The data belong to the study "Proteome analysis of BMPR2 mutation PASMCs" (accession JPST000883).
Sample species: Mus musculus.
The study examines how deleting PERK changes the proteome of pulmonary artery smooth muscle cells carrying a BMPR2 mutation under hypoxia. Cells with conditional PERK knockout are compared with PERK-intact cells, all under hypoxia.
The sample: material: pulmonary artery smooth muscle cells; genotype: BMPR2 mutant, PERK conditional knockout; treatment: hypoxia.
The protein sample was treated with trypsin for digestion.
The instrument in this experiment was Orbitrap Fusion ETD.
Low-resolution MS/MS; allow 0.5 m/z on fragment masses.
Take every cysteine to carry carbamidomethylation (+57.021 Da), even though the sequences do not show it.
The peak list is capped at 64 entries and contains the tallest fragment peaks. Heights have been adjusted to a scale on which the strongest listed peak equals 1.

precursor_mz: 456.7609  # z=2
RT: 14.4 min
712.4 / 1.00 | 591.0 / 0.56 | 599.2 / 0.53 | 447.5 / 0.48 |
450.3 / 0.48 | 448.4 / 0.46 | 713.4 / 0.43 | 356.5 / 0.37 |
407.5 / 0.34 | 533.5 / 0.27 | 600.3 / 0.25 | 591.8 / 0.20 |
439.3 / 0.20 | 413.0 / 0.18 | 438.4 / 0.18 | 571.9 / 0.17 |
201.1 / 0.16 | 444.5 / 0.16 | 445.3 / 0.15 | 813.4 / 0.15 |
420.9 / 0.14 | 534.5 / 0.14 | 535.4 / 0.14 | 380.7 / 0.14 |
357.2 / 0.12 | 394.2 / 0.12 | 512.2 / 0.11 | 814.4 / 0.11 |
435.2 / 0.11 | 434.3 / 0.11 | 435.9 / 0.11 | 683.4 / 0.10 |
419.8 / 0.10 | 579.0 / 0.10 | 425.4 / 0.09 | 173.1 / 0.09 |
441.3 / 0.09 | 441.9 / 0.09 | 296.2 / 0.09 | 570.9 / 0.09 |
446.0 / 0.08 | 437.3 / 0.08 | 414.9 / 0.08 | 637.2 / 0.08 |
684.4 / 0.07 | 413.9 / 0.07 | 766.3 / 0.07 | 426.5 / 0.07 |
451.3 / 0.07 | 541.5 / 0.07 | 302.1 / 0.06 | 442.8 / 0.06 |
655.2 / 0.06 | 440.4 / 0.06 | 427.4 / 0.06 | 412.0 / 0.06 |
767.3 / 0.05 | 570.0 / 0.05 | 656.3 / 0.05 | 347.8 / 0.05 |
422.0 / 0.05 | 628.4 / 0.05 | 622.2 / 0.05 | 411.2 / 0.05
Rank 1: VTISVHEK
P(correct): 99%
Lower-ranked matches: none in contention
Modified residues: none
Calculated monoisotopic mass: 911.5076 Da
Explained intensity: 40%
Backbone bonds with an ion: 6 of 7
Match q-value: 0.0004
Protein match: Platelet-derived growth factor receptor alpha (Pdgfra, P26618)
Residues: 305-312
Taxon: Mus musculus
Residues whose order the peaks leave open: V5-H6
Annotation: [(712.4, "y6"), (599.2, "y5"), (447.5, "prec-H2O++"), (713.4, "y6 M+1"), (356.5, "y6++"), (407.5, "y7++"), (600.3, "y5 M+1"), (201.1, "b2"), (813.4, "y7"), (512.2, "y4"), (173.1, "a2"), (296.2, "b3-H2O"), (637.2, "b6"), (766.3, "b7")]